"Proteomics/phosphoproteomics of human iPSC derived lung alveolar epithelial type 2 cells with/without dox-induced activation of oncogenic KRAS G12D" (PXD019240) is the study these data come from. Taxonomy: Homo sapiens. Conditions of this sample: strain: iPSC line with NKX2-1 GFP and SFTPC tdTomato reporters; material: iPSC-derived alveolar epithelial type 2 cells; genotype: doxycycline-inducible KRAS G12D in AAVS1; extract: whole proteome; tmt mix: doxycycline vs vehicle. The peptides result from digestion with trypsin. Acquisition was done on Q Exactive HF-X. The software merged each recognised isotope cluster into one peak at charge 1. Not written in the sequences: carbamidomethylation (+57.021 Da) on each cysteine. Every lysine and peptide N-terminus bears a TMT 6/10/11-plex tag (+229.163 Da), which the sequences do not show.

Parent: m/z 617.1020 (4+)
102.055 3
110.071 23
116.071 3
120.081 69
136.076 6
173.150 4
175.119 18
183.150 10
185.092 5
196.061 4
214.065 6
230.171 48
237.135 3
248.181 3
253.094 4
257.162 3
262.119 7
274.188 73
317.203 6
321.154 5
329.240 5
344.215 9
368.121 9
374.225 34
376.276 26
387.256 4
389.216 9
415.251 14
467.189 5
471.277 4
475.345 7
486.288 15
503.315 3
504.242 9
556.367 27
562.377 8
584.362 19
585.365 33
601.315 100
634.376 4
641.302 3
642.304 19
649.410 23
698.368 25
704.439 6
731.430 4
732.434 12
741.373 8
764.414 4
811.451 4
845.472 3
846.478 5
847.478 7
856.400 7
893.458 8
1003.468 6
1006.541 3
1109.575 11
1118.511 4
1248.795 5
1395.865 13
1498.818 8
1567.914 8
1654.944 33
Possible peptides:
- NAADPISGDFKEISSVK, secure
Molecular formula: C101[13C]12H184N23[15N]3O34
Monoisotopic mass: 2464.3782 Da
Error: +0.3 ppm
Intensity explained: 48%
Source protein: Proliferation marker protein Ki-67 (MKI67, P46013)
Taxon: Homo sapiens
Precursor neutral mass: 2464.379 Da
Explained peaks:
102.055 3 imm E
110.071 23 unassigned
116.071 3 unassigned
120.081 69 imm F
136.076 6 unassigned
173.150 4 unassigned
175.119 18 unassigned
183.150 10 unassigned
185.092 5 unassigned
196.061 4 unassigned
214.065 6 unassigned
230.171 48 intact tag
237.135 3 unassigned
248.181 3 unassigned
253.094 4 unassigned
257.162 3 unassigned
262.119 7 unassigned
274.188 73 unassigned
317.203 6 unassigned
321.154 5 unassigned
329.240 5 unassigned
344.215 9 b1+
368.121 9 unassigned
374.225 34 unassigned
376.276 26 y1+
387.256 4 a2+
389.216 9 unassigned
415.251 14 b2+
467.189 5 unassigned
471.277 4 unassigned
475.345 7 y2+
486.288 15 b3+
503.315 3 unassigned
504.242 9 unassigned
556.367 27 unassigned
562.377 8 y3+
584.362 19 unassigned
585.365 33 unassigned
601.315 100 b4+
634.376 4 int(FKE)
641.302 3 unassigned
642.304 19 unassigned
649.410 23 y4+
698.368 25 b5+
704.439 6 unassigned
731.430 4 unassigned
732.434 12 unassigned
741.373 8 unassigned
764.414 4 unassigned
811.451 4 b6+
845.472 3 unassigned
846.478 5 unassigned
847.478 7 unassigned
856.400 7 unassigned
893.458 8 unassigned
1003.468 6 unassigned
1006.541 3 unassigned
1109.575 11 unassigned
1118.511 4 unassigned
1248.795 5 y7+
1395.865 13 y8+
1498.818 8 unassigned
1567.914 8 y10+
1654.944 33 y11+